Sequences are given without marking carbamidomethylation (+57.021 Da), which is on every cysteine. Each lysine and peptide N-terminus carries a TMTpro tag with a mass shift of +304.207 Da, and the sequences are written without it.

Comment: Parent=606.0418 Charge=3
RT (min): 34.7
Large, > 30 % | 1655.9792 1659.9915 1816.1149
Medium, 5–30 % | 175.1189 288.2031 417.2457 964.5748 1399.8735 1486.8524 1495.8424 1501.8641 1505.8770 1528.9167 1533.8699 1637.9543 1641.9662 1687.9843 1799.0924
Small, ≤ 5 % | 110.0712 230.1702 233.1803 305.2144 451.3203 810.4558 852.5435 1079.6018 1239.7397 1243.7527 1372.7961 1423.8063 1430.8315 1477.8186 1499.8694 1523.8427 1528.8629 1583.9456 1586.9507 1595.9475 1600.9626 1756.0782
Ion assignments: 1816.1149 p, 288.2031 y2, 417.2457 y3, 964.5748 y5, 175.1189 y1, 1399.8735 b4, 1528.9167 b5, 852.5435 b2, 305.2144 tag ion, 1079.6018 y6
Call: KDKDELR
Confidence: good, 90%
Modified residues: only the fixed ones | Elemental formula: C61[13C]21H141N15[15N]6O23 | Theoretical neutral mass: 1815.1036 Da | Precursor mass error: -0.0 ppm | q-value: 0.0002 | Protein: Protein piccolo (Pclo, Q9JKS6) | Protein's organism: Rattus norvegicus | Observed mass: 1815.104 Da

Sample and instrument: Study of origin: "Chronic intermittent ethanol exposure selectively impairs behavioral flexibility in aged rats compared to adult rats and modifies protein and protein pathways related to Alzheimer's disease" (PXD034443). Taxon: Rattus norvegicus. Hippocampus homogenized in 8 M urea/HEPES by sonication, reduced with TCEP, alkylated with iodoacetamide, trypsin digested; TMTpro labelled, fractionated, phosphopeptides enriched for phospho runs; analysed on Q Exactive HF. Digested with trypsin. MS used: Q Exactive HF.